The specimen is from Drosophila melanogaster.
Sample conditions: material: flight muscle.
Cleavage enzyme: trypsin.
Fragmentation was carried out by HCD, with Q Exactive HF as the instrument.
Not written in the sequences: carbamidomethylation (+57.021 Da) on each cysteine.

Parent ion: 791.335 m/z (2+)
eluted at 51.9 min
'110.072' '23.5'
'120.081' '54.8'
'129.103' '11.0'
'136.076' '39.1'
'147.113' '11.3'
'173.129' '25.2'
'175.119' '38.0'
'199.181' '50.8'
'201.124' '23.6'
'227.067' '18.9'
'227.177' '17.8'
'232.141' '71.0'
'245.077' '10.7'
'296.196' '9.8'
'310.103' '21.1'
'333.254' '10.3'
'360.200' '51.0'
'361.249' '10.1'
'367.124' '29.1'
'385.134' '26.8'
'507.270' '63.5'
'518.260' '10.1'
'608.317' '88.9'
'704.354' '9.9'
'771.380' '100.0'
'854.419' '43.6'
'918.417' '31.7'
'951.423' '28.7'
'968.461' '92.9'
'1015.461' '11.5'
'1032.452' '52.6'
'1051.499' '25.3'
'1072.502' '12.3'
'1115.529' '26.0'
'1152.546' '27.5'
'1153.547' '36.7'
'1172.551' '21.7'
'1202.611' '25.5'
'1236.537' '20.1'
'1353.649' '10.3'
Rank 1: EDTGFNM[Oxidation]YTFQGR [confident, 99%]
Mods: oxidation on M7 | Elemental formula: C68H96N18O24S | Monoisotopic mass: 1580.6566 Da | Bonds covered: 9 of 12 | Protein match: Eukaryotic translation initiation factor 3 subunit B (eIF3b, Q0E940) | Protein positions: 558-570 | Order not shown by the fragments: E1-D2, T3-F5
Ion assignments:
'110.072' '23.5' "unassigned"
'120.081' '54.8' "F immonium"
'129.103' '11.0' "unassigned"
'136.076' '39.1' "Y immonium"
'147.113' '11.3' "unassigned"
'173.129' '25.2' "unassigned"
'175.119' '38.0' "y1"
'199.181' '50.8' "unassigned"
'201.124' '23.6' "unassigned"
'227.067' '18.9' "b2-H2O"
'227.177' '17.8' "unassigned"
'232.141' '71.0' "y2"
'245.077' '10.7' "b2"
'296.196' '9.8' "unassigned"
'310.103' '21.1' "unassigned"
'333.254' '10.3' "unassigned"
'360.200' '51.0' "y3"
'361.249' '10.1' "unassigned"
'367.124' '29.1' "unassigned"
'385.134' '26.8' "b4-H2O"
'507.270' '63.5' "y4"
'518.260' '10.1' "unassigned"
'608.317' '88.9' "y5"
'704.354' '9.9' "unassigned"
'771.380' '100.0' "y6"
'854.419' '43.6' "y7-CH4SO"
'918.417' '31.7' "y7"
'951.423' '28.7' "unassigned"
'968.461' '92.9' "y8-CH4SO"
'1015.461' '11.5' "unassigned"
'1032.452' '52.6' "y8"
'1051.499' '25.3' "unassigned"
'1072.502' '12.3' "unassigned"
'1115.529' '26.0' "y9-CH4SO"
'1152.546' '27.5' "unassigned"
'1153.547' '36.7' "unassigned"
'1172.551' '21.7' "y10-CH4SO"
'1202.611' '25.5' "unassigned"
'1236.537' '20.1' "unassigned"
'1353.649' '10.3' "unassigned"